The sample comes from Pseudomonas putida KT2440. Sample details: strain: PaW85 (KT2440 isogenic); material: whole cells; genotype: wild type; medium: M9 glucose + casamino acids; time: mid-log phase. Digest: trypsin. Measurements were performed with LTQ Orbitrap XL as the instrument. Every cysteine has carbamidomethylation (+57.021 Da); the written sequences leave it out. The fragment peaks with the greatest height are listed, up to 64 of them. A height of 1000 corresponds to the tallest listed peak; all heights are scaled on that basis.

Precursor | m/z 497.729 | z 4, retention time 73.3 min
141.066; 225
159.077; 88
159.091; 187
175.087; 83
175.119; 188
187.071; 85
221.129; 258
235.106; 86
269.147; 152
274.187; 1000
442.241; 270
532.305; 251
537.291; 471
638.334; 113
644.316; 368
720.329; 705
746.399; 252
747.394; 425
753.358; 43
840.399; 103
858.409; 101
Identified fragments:
ion	m/z
y1	175.119
y4	537.291
y4++	269.147
y5	638.334
y6	753.358
y7	840.399
b2	187.071
a2	159.077
imm. W	159.091
ID: ADFDQKQEWSDTPQHR
How sure: strong
Modifications: none
Formula: C85H122N26O30
Monoisotopic mass: 1986.8820 Da
Share of listed intensity explained: 26%
Cleavages seen: 6 of 15
Neutral mass: 1986.887 Da